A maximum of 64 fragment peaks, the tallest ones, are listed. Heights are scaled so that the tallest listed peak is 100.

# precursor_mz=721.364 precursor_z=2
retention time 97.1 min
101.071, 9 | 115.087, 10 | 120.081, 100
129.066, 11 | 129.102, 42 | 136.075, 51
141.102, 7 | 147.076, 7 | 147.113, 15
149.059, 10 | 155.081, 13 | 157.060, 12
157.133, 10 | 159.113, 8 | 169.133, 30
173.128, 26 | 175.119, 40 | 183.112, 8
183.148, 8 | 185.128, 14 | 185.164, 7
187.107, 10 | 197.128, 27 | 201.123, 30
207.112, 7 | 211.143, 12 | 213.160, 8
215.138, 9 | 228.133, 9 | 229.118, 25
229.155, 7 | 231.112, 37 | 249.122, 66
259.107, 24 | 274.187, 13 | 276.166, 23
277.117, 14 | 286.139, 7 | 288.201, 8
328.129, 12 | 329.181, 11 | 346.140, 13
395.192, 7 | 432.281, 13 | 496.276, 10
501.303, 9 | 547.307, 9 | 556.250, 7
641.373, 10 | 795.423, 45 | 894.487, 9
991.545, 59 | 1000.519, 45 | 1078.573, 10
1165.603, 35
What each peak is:
147.11 y1
432.28 y4
547.31 y5
795.42 y7
894.49 y8
991.55 y9
496.28 y9++
1078.57 y10
1165.60 y11
277.12 b2
129.10 y1-H2O
201.12 y2-NH3
259.11 b2-H2O
346.14 b3-H2O
249.12 a2
169.13 int(PV-CO)
197.13 int(PV)
215.14 int(LT)
229.12 int(DL)
120.08 imm(F)
Leading candidate: EFSSPVTFDLTAK 0.99
Monoisotopic mass: 1440.7137 Da; Cleavages seen: 8 of 12; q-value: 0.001; From protein: Protocadherin fat-like protein (M1SUQ8); Protein's organism: Stylophora pistillata; Neutral mass: 1440.713 Da; Stretches of unproven order: E1-F2, T7-F8, L10-A12

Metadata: For digestion, trypsin was used. Tandem mass spectra were obtained on Q Exactive HF.